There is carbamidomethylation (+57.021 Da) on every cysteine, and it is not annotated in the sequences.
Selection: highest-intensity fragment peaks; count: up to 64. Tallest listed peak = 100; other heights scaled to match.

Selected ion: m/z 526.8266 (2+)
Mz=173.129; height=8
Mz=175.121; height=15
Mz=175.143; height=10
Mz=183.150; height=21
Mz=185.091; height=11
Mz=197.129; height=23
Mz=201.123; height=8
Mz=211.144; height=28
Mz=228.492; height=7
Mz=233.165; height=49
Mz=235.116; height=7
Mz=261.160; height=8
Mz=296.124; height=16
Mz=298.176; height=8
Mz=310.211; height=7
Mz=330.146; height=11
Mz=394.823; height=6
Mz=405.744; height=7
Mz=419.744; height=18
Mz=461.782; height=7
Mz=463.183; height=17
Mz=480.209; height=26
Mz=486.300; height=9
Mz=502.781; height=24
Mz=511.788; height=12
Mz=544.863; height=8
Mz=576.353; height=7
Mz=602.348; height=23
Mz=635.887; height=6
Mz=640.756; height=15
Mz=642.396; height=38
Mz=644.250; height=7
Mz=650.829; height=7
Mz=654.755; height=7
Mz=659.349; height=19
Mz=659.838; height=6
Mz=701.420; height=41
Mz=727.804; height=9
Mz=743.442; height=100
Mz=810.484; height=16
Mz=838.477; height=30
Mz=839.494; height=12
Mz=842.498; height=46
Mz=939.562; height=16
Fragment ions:
ion	m/z
y1+ +R	175.121
y4+ +LTP	486.300
y6+ +GV	642.396
y7+ +T	743.442
y8+ +V	842.498
y9+ +P	939.562
b2+ +LP	211.144
b3+ +V	310.211
a2+	183.150
internal-PVT	298.176
Peptide call: LPVTGVLTPR
Confidence: 99%
Other possibilities: n/a
Error: -0.3 ppm
Bond coverage: 6 of 9
Order taken from the database: G5-V6, L7-P9

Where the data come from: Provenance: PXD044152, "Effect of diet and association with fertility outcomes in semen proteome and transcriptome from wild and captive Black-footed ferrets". The sample was obtained from Mustela nigripes. Experimental condition: material: semen (pooled by diet group); method: C18 nanoLC 60 min, Orbitrap Exploris 480, data-dependent acquisition. The digesting enzyme was trypsin.